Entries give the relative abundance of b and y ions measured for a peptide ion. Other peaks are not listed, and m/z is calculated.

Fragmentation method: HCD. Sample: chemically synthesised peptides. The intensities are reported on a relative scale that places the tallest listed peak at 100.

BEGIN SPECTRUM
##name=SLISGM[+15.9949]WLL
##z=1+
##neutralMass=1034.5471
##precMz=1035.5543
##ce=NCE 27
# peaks
    791.3756	100 b(7)
    904.4597	83 b(8)
    605.2963	52 b(6)
    722.3542	29 y(6)
    835.4382	25 y(7)
    578.3007	15 y(4)
    431.2653	13 y(3)
    635.3221	9 y(5)
    458.2609	7 b(5)
    314.2074	4 b(3)
    401.2395	4 b(4)
    201.1234	4 b(2)
    948.5223	1 y(8)
END SPECTRUM

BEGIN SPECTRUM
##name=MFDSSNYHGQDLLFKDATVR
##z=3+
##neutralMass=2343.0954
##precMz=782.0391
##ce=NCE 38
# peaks
    446.2722	100 y(4)
    836.4625	78 y(7)
    561.2991	77 y(5)
    175.1190	63 y(1)
    689.3940	53 y(6)
    1362.7375	52 y(12)
    750.4019	43 y(13)(2+)
    949.5466	36 y(8)
    1062.6306	34 y(9)
    279.1162	18 b(2)
    1177.6576	16 y(10)
    345.2007	14 y(6)(2+)
    1499.7965	12 y(13)
    1305.7162	8 y(11)
    394.1431	7 b(3)
    375.2350	7 y(3)
    1282.4794	7 b(11)
    1033.5005	7 y(18)(2+)
    681.8724	7 y(12)(2+)
    975.9871	5 y(17)(2+)
    274.1874	4 y(2)
END SPECTRUM

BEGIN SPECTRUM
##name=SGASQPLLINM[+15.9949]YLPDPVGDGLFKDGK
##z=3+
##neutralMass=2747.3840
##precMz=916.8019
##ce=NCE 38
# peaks
    216.0979	100 b(3)
    1132.5997	78 y(11)
    145.0608	62 b(2)
    764.4301	60 y(7)
    936.4785	43 y(9)
    1344.6794	41 y(13)
    594.3246	31 y(5)
    319.1612	29 y(3)
    447.2562	27 y(4)
    303.1299	25 b(4)
    204.1343	23 y(2)
    431.1885	16 b(5)
    566.8035	14 y(11)(2+)
    147.1128	12 y(1)
    641.3253	11 b(7)
    879.4570	10 y(8)
    754.4094	10 b(8)
    867.4935	10 b(9)
    729.3854	7 y(14)(2+)
    707.4086	6 y(6)
    624.3170	6 y(12)(2+)
    981.5364	6 b(10)
END SPECTRUM

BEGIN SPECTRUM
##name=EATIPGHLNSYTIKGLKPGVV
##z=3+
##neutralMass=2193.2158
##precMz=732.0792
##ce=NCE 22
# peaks
    890.5094	100 y(17)(2+)
    302.1347	15 b(3)
    415.2187	13 b(4)
    669.4294	4 y(7)
    744.9429	3 y(14)(2+)
    371.2289	3 y(4)
    813.4723	3 y(15)(2+)
    997.5753	3 y(19)(2+)
    841.9830	2 y(16)(2+)
    912.5043	2 b(17)(2+)
    201.0870	2 b(2)
    797.5244	2 y(8)
    399.2658	2 y(8)(2+)
END SPECTRUM

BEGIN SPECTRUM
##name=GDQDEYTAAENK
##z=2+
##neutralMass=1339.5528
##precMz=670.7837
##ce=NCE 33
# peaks
    633.3203	100 y(6)
    796.3835	93 y(7)
    461.2354	86 y(4)
    1040.4531	74 y(9)
    261.1557	73 y(2)
    532.2725	69 y(5)
    925.4261	51 y(8)
    173.0557	44 b(2)
    390.1983	35 y(3)
    301.1143	20 b(3)
    416.1412	18 b(4)
    147.1128	18 y(1)
END SPECTRUM

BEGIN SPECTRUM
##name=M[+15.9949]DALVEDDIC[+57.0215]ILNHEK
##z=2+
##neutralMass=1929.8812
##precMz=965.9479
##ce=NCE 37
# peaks
    334.1067	100 b(3)
    263.0696	72 b(2)
    413.2143	18 y(3)
    527.2573	16 y(4)
    640.3413	14 y(5)
    447.1908	13 b(4)
    913.4560	8 y(7)
    1385.6366	7 y(11)
    753.4254	5 y(6)
    1026.5400	5 y(8)
    1484.7050	5 y(12)
    1256.5940	4 y(10)
    1141.5670	4 y(9)
    276.1554	4 y(2)
    546.2592	2 b(5)
    1597.7891	2 y(13)
    147.1128	1 y(1)
    905.3557	1 b(8)
    675.3018	1 b(6)
END SPECTRUM

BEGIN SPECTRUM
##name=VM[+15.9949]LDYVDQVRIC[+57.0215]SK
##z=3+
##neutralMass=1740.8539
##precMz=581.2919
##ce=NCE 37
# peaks
    1005.5146	100 y(8)
    247.1111	51 b(2)
    890.4877	46 y(7)
    634.3268	44 y(10)(2+)
    1104.5830	43 y(9)
    663.3607	32 y(5)
    691.8403	30 y(11)(2+)
    762.4291	28 y(6)
    552.7952	26 y(9)(2+)
    503.2609	24 y(8)(2+)
    234.1448	23 y(2)
    445.7475	22 y(7)(2+)
    147.1128	20 y(1)
    394.1755	20 y(3)
    1267.6464	17 y(10)
    748.3823	17 y(12)(2+)
    1382.6732	13 y(11)
    507.2596	11 y(4)
    475.2221	6 b(4)
    360.1952	2 b(3)
    638.2854	2 b(5)
    821.9000	2 y(13)(2+)
    737.3538	1 b(6)
    381.7182	1 y(6)(2+)
END SPECTRUM